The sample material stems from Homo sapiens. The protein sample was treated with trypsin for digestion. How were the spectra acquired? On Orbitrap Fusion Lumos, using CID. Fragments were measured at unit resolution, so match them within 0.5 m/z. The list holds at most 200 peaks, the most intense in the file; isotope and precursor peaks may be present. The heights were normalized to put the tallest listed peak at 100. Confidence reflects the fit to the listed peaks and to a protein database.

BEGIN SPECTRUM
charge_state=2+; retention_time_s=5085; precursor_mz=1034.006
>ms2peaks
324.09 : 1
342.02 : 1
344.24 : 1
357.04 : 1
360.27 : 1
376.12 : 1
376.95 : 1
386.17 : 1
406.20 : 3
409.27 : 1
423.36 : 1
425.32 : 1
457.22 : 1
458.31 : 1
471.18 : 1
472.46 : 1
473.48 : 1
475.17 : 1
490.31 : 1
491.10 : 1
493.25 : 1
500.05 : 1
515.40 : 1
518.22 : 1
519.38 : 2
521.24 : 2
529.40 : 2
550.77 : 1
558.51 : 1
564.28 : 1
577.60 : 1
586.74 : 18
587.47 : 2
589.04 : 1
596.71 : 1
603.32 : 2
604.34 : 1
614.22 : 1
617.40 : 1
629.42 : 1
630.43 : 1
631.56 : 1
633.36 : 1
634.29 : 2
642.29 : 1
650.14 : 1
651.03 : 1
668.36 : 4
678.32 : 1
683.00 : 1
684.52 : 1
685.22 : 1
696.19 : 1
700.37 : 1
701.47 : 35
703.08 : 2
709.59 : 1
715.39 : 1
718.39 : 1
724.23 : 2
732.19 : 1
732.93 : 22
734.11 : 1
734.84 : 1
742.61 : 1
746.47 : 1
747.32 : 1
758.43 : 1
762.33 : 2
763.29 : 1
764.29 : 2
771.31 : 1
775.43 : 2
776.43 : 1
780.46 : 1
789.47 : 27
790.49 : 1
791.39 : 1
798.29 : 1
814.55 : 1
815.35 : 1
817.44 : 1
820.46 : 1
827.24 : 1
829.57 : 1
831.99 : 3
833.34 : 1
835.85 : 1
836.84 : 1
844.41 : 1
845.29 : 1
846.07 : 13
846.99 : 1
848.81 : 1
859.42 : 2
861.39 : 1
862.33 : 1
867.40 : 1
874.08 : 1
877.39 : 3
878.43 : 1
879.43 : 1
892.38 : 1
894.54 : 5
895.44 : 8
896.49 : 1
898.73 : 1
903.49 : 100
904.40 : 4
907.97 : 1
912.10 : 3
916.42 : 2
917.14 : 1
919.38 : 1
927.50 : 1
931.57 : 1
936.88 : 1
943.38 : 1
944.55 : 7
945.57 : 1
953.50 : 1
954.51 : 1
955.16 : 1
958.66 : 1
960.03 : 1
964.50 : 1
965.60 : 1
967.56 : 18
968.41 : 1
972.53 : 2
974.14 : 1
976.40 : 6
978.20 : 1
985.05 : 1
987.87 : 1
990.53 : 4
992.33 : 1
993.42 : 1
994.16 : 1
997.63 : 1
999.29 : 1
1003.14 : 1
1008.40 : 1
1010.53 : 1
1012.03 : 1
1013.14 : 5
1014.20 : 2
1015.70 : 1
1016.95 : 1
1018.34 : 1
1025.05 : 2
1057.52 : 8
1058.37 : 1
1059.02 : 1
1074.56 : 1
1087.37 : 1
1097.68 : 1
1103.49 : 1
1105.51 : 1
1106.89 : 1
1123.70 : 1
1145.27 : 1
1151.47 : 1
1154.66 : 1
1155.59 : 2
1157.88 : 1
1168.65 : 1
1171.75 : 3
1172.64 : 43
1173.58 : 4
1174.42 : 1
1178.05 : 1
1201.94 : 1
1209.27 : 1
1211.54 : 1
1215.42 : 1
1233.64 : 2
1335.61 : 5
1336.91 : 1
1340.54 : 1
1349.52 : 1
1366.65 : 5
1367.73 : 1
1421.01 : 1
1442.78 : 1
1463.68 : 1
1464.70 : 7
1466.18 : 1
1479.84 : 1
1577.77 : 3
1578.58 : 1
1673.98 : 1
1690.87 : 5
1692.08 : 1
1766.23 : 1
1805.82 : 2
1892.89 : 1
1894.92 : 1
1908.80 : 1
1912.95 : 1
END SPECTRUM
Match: [TMT6plex]-RAEDGSVIDYELIDQD
Confidence in the match: confident, 99%
Mods: a TMT 6/10/11-plex tag on the N-terminus
Monoisotopic mass: 2066.0007 Da
Backbone bonds with an ion: 10 of 15
Cleavage: one end was not made by the enzyme
Peaks accounted for: 903.49 is b14 2+; 1172.64 is b9; 701.47 is b4; 789.47 is b12 2+; 732.93 is b11 2+; 586.74 is b9 2+; 967.56 is b15 2+; 846.07 is b13 2+; 895.44 is y7; 1057.52 is b8; 944.55 is b7; 1335.61 is b10; 1690.87 is b13; 1366.65 is y12; 668.36 is b10 2+; 1173.58 is b9 isotope; 1577.77 is b12; 877.39 is y7-H2O; 603.32 is y5; 529.40 is b8 2+; 1155.59 is b9-NH3; 1578.58 is b12 isotope; 1367.73 is y12 isotope; 896.49 is y7 isotope; 945.57 is b7 isotope; 1058.37 is b8 isotope; 604.34 is y5 isotope